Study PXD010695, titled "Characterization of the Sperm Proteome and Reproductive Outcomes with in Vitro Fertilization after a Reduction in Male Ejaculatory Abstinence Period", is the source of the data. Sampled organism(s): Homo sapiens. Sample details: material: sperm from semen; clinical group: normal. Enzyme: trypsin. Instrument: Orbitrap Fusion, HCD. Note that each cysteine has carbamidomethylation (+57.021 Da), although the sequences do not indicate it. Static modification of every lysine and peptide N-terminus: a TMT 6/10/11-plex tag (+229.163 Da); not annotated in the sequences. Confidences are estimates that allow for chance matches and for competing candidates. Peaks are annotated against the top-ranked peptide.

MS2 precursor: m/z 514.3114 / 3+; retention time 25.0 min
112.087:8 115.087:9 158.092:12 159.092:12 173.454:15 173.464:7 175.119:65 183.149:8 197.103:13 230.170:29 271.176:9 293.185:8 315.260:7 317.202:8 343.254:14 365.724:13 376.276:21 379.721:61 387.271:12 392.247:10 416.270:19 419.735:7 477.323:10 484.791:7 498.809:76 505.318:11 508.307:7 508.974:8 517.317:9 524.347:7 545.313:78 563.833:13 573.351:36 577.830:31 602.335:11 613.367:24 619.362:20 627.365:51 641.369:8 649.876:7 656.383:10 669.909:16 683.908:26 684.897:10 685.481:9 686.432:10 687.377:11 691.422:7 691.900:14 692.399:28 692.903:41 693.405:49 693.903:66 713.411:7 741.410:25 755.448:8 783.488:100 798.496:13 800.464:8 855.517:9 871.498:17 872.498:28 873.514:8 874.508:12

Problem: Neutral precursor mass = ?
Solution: A neutral mass of 1539.912 Da follows from (m/z − 1.00728) × 3.

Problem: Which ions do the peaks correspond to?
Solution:
175.119	y1
387.271	y3
573.351	y4
686.432	y5
783.488	y6
392.247	y6(2+)
498.809	y8(2+)
317.202	b1
416.270	b2
545.313	b3
602.335	b4
379.721	b5(2+)
484.791	b7(2+)
577.830	b8(2+)
627.365	b9(2+)
683.908	b10(2+)
158.092	y1-NH3
271.176	y2-NH3
741.410	b5-NH3
419.735	b6-NH3(2+)
517.317	a3
508.307	parent-H2O(3+)
112.087	imm. R-NH3
159.092	imm. W
230.170	tag ion

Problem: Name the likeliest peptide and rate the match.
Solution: SVEGRPLWVLR
Match confidence: almost certain

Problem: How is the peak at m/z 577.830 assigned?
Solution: For m/z 577.830, the assignment is b8(2+): the first 8 residues (SVEGRPLW), charge 2+.

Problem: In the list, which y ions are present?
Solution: y1, y3, y4, y5, y6 and y8.

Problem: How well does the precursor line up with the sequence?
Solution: Error in ppm: +2.3 (calculated m/z 514.3102).

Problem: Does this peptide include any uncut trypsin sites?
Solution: None were missed.